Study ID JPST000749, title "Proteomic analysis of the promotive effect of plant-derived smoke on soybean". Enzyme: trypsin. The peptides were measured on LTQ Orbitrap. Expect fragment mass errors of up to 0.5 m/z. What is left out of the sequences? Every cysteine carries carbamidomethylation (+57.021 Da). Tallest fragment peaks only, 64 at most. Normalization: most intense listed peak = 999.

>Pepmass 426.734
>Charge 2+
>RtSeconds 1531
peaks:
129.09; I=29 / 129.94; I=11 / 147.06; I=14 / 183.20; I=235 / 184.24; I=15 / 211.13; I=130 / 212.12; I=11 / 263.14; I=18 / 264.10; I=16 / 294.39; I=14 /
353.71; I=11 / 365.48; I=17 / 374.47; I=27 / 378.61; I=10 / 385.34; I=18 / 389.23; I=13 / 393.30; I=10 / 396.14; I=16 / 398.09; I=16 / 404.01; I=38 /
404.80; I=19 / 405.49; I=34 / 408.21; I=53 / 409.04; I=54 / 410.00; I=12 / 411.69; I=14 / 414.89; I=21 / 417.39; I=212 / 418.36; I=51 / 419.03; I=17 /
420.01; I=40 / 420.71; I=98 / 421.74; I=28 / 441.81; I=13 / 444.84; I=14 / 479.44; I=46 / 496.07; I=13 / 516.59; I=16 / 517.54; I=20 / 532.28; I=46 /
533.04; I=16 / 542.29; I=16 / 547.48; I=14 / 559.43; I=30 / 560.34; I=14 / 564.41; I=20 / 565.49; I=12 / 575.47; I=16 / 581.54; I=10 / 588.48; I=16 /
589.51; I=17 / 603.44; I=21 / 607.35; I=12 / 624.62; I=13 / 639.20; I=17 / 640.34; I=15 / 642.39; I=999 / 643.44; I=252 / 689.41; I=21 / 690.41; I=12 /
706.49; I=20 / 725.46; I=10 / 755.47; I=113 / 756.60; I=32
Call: PIYNAFK, 0.99
Modifications: none; Molecular formula: C42H61N9O10; Theoretical neutral mass: 851.4541 Da; Precursor neutral mass: 851.453 Da; Order taken from the database: N4-A5, F6-K7
Annotated peaks:
  129.09 y1-H2O
  183.20 a2
  211.13 b2
  374.47 b3
  479.44 y4
  559.43 b5
  560.34 b5 iso1
  642.39 y5
  643.44 y5 iso1
  689.41 b6-NH3
  690.41 b6-NH3 iso1
  755.47 y6
  756.60 y6 iso1